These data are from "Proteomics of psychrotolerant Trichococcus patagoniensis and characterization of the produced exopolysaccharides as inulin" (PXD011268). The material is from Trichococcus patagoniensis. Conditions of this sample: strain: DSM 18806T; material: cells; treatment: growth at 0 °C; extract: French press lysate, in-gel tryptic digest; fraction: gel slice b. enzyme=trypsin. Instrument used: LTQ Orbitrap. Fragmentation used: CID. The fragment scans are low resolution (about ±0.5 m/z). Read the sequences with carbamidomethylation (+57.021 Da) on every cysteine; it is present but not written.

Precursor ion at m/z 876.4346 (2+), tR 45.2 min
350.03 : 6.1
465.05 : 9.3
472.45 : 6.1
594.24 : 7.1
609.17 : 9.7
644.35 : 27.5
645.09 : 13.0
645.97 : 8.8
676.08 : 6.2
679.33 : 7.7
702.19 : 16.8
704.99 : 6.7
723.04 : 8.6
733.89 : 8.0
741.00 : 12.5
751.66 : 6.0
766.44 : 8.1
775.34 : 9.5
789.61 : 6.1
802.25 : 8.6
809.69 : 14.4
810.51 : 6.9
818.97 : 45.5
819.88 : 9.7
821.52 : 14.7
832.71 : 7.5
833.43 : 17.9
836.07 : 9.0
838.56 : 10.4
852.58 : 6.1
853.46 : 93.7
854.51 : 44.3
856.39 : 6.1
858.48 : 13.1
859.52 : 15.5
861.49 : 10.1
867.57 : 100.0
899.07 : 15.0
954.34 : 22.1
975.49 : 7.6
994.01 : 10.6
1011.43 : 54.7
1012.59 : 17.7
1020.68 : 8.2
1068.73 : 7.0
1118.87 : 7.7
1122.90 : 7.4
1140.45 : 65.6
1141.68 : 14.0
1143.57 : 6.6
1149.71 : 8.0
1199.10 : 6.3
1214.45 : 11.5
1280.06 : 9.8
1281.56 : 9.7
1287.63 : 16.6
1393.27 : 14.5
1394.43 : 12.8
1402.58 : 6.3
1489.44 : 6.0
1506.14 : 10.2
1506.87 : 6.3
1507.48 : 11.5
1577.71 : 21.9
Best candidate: DSFDFEGTPFHLIAR, 99%
Mass error: +13.2 ppm | Intensity explained: 64% | Cleavages seen: 11 of 14 | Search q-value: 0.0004 | Species: Trichococcus patagoniensis | Measured neutral mass: 1750.855 Da
Matched peaks:
867.57 p-18(2+)
853.46 y7
1140.45 y10
1011.43 y9
818.97 y14(2+)
854.51 y7 iso1
644.35 y11(2+)
954.34 y8
1577.71 b14
1012.59 y9 iso1
702.19 y12(2+)
1287.63 y11
899.07 b8
1393.27 b12
1394.43 b12 iso1
741.00 b6
609.17 y5
775.34 y13(2+)
465.05 b4
723.04 b6-18
766.44 y13-18(2+)
594.24 b5-18
1402.58 y12
350.03 b3